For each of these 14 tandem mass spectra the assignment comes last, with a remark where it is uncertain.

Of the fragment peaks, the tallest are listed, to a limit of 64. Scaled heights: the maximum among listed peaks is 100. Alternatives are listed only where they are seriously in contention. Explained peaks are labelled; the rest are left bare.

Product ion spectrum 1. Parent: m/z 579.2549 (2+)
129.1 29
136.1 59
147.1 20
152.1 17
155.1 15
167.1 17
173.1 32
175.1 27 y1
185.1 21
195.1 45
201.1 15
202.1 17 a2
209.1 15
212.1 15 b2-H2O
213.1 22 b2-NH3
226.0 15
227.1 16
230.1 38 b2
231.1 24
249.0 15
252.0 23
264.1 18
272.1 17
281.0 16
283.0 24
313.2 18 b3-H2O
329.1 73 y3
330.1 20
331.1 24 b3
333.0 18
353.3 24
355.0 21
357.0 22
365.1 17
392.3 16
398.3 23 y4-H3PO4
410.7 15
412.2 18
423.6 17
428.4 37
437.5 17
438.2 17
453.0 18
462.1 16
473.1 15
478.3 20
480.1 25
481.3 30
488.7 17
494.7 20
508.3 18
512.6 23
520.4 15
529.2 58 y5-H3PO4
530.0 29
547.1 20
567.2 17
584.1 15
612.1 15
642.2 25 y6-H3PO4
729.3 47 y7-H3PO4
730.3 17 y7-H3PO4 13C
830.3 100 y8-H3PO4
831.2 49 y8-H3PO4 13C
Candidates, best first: {"TQTSLMS[Phospho]PGR": "90%", "TQTS[Phospho]LMSPGR": "5%"}

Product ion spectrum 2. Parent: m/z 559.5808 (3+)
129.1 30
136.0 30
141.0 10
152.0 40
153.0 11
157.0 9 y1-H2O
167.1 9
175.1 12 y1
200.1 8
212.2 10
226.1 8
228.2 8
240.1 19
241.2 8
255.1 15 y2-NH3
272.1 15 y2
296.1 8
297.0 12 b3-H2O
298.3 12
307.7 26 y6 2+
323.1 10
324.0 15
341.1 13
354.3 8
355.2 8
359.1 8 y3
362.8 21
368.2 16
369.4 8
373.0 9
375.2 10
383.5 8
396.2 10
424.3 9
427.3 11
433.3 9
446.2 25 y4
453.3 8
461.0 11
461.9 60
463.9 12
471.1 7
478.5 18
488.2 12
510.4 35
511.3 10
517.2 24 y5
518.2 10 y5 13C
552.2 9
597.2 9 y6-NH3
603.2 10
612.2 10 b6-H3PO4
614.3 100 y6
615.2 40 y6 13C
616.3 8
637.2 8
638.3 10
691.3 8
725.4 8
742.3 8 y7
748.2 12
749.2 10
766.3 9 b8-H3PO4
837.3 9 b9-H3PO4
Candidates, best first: {"EQGVES[Phospho]PGAQPASSPR": "99%"}

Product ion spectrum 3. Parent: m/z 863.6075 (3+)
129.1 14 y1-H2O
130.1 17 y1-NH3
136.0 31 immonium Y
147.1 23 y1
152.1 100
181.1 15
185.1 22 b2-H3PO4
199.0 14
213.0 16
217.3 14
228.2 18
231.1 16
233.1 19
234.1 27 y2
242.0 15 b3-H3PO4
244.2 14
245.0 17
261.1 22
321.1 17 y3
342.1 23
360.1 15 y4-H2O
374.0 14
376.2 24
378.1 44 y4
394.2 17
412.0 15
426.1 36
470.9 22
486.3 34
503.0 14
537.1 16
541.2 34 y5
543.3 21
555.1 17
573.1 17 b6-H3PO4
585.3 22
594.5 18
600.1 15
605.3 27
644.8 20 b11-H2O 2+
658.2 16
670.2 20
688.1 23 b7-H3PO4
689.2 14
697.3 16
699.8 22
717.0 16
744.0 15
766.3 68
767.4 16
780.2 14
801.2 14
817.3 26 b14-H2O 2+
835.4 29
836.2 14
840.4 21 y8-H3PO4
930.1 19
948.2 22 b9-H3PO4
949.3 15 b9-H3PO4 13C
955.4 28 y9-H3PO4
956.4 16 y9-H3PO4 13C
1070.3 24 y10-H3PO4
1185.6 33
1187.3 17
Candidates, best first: {"DS[Phospho]GSDEDFLMEDDDDS[Phospho]DYGSSK": "85%", "DSGS[Phospho]DEDFLMEDDDDS[Phospho]DYGSSK": "10%"}

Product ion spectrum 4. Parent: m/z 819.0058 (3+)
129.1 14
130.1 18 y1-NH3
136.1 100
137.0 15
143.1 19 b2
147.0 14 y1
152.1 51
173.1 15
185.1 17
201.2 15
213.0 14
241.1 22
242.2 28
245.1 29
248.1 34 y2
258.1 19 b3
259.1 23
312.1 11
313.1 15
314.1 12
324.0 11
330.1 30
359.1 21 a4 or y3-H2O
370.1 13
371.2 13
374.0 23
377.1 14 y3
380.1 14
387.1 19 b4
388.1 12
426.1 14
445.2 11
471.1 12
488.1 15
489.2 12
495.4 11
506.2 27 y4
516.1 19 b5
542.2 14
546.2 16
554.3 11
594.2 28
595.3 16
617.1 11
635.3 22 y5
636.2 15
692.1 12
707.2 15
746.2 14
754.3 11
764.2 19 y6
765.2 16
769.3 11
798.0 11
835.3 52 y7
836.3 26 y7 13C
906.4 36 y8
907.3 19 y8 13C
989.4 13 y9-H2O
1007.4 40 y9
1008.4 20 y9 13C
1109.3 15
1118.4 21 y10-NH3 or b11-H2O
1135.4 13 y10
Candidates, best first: {"AADEEPDS[Phospho]PSGALQTAAEEEETK": "70%", "AADEEPDSPS[Phospho]GALQTAAEEEETK": "30%"}

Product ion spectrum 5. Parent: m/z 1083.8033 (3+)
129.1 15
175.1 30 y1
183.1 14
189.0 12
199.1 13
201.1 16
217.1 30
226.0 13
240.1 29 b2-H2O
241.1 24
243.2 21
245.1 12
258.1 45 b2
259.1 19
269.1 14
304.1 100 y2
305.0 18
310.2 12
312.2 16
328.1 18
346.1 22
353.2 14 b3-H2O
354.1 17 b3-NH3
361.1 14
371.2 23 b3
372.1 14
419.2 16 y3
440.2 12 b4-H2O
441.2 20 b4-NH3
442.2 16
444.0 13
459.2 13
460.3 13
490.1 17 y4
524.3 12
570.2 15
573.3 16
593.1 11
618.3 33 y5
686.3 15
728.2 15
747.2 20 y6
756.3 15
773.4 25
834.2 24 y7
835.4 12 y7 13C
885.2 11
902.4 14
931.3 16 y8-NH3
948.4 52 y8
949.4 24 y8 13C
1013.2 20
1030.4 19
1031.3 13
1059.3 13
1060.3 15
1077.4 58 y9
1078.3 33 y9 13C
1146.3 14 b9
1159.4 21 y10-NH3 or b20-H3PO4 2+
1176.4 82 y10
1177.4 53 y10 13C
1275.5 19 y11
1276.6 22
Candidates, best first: {"QELSTS[Phospho]YQELSEELEQVVENSEQADER": "60%", "QELST[Phospho]SYQELSEELEQVVENSEQADER": "20%", "QELS[Phospho]TSYQELSEELEQVVENSEQADER": "5%", "QELSTSY[Phospho]QELSEELEQVVENSEQADER": "5%"}

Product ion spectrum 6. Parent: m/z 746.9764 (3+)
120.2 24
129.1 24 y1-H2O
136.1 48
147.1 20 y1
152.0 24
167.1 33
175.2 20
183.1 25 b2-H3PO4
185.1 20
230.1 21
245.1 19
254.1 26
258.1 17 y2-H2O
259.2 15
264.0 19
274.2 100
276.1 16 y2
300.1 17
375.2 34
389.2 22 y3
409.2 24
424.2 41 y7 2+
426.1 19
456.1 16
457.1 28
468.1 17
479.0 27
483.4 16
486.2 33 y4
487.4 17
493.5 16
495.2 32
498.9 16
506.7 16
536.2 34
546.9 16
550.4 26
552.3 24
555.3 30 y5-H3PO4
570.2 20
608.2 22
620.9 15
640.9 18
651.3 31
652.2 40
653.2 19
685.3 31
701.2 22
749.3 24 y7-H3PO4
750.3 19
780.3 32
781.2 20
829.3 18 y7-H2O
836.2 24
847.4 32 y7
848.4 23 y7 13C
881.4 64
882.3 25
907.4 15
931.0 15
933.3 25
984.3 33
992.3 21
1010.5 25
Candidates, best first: {"LS[Phospho]PAKS[Phospho]PSLS[Phospho]PSPPS[Phospho]PIEK": "40%", "LS[Phospho]PAKSPSLS[Phospho]PS[Phospho]PPS[Phospho]PIEK": "20%", "LS[Phospho]PAKSPS[Phospho]LS[Phospho]PSPPS[Phospho]PIEK": "10%", "LS[Phospho]PAKS[Phospho]PS[Phospho]LSPSPPS[Phospho]PIEK": "10%", "another sequence or form": "20%"}

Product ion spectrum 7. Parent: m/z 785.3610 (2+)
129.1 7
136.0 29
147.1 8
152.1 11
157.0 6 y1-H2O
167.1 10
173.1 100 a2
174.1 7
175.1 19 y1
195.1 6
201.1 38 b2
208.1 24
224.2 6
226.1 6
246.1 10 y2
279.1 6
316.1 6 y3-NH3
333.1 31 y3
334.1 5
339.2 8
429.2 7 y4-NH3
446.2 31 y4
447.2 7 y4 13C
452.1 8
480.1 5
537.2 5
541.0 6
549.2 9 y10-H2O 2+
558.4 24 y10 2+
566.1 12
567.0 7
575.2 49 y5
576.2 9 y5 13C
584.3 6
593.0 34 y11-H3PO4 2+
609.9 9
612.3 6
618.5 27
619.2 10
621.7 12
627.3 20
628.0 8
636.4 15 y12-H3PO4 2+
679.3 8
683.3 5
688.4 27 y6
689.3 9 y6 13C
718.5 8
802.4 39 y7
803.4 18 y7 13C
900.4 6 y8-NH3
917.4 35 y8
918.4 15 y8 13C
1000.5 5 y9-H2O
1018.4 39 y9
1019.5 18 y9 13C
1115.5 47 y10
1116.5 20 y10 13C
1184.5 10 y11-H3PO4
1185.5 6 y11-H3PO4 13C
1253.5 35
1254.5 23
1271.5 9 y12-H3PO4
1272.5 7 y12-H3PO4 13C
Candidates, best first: {"SLSS[Phospho]PTDNLELSAR": "95%", "SLS[Phospho]SPTDNLELSAR": "5%"}

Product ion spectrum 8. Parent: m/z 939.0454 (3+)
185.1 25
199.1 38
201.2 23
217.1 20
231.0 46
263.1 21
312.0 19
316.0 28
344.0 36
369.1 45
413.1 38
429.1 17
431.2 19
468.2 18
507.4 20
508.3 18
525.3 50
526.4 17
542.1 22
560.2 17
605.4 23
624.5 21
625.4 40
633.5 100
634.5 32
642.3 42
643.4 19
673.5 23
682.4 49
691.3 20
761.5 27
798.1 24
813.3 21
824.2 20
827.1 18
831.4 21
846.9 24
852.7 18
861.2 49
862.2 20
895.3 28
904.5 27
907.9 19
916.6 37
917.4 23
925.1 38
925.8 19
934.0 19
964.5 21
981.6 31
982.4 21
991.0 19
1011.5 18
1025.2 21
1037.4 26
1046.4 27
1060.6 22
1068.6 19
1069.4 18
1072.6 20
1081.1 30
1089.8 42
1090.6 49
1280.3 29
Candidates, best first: no peptide assigned

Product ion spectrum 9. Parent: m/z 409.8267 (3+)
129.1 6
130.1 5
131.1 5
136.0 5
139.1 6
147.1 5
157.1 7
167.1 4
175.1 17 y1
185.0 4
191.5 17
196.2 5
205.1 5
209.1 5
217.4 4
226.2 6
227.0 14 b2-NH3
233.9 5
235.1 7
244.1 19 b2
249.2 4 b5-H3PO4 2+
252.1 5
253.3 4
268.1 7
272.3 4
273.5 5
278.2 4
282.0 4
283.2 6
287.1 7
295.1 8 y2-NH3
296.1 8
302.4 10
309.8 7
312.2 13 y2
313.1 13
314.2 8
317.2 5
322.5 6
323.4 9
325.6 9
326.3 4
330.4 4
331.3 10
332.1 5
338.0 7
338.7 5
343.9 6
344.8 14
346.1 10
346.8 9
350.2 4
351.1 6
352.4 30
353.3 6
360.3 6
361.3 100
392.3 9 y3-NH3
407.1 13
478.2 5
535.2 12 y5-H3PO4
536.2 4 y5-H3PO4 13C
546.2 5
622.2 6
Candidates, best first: {"SRS[Phospho]PSGS[Phospho]PHR": "80%", "SRSPS[Phospho]GS[Phospho]PHR": "15%"}

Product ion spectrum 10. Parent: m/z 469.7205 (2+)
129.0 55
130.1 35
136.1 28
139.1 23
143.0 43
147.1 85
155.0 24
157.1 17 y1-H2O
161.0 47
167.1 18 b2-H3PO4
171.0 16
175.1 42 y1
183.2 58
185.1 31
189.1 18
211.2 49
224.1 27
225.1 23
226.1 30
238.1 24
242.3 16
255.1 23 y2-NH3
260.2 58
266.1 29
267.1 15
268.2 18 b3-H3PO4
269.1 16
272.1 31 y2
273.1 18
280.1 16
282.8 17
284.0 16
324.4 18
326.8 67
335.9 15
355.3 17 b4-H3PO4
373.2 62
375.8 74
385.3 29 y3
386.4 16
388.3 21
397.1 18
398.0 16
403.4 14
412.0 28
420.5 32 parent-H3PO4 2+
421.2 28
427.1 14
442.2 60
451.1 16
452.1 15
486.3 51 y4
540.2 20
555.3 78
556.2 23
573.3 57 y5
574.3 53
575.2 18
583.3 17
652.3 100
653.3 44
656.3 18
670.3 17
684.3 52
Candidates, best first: {"S[Phospho]PTSTLPR": "95%"}

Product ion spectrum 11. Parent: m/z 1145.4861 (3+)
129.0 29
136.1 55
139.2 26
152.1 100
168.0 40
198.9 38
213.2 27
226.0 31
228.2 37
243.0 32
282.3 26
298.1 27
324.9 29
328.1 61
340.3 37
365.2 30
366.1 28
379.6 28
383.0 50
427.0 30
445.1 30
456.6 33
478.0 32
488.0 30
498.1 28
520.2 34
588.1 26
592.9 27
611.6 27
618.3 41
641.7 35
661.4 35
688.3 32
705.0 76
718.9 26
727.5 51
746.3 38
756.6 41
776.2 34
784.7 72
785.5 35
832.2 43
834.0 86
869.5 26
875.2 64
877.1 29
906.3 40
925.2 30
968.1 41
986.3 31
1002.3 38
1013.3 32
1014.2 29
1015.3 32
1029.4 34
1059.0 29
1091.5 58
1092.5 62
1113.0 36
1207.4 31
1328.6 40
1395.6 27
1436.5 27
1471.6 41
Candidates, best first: none found

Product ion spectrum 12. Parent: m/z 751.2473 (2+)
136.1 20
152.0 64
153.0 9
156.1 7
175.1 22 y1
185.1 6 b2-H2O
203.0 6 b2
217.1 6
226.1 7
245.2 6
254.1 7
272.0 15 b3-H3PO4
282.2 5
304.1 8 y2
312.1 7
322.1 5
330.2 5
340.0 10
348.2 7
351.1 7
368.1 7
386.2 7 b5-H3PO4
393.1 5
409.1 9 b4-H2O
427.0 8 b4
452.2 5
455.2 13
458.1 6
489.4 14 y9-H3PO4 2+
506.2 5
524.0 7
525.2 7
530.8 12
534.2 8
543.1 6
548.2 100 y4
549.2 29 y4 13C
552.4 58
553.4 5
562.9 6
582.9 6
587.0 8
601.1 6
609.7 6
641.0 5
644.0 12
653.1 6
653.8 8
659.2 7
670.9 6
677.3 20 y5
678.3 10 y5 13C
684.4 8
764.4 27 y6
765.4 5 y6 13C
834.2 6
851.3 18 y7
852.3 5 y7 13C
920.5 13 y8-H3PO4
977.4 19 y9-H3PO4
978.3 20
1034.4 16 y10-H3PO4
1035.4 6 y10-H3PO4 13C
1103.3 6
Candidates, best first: {"SDS[Phospho]GGS[Phospho]SSEPFER": "65%", "S[Phospho]DSGGS[Phospho]SSEPFER": "30%"}

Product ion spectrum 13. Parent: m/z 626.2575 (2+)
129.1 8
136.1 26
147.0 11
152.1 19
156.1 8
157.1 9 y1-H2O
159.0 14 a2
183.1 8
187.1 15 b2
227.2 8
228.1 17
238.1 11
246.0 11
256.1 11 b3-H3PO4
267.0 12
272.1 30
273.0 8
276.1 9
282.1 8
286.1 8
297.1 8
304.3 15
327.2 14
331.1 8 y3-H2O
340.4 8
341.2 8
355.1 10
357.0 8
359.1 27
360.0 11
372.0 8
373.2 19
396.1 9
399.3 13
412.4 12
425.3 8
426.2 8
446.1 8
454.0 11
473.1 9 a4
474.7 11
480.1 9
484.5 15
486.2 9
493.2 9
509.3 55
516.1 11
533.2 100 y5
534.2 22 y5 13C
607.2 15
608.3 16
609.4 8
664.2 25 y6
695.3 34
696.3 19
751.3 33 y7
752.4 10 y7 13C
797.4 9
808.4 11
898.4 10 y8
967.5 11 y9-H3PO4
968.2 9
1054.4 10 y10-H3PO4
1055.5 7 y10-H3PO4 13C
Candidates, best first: {"VSS[Phospho]FSMPSSSR": "90%", "VS[Phospho]SFSMPSSSR": "10%"}

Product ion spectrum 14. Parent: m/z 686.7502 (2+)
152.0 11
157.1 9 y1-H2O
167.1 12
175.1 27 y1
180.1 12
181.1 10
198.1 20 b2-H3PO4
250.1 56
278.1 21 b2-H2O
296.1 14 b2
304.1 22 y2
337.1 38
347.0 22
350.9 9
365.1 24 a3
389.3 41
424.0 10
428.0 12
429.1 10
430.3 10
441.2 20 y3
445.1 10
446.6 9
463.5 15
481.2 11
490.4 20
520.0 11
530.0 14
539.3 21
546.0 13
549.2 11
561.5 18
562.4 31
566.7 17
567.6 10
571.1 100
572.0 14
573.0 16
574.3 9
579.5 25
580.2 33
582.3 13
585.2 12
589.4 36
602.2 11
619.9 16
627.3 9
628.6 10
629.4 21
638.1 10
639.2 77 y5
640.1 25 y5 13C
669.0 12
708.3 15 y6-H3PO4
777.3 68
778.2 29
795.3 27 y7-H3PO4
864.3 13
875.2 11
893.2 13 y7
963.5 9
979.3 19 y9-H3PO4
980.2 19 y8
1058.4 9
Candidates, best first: {"QS[Phospho]PSSS[Phospho]PTHER": "85%", "QS[Phospho]PSS[Phospho]SPTHER": "10%"}

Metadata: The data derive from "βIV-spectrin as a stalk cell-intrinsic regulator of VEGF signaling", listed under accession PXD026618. The sample was taken from Mus musculus. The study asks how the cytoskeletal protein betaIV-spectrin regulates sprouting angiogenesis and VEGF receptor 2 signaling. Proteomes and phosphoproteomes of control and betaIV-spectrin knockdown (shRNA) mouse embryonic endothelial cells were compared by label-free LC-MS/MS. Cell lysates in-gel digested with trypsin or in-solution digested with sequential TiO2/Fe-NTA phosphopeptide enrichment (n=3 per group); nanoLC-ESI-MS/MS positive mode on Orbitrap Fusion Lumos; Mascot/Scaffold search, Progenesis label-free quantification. Spectra from Orbitrap Fusion Lumos. The fragment scans are low resolution (about ±0.5 m/z).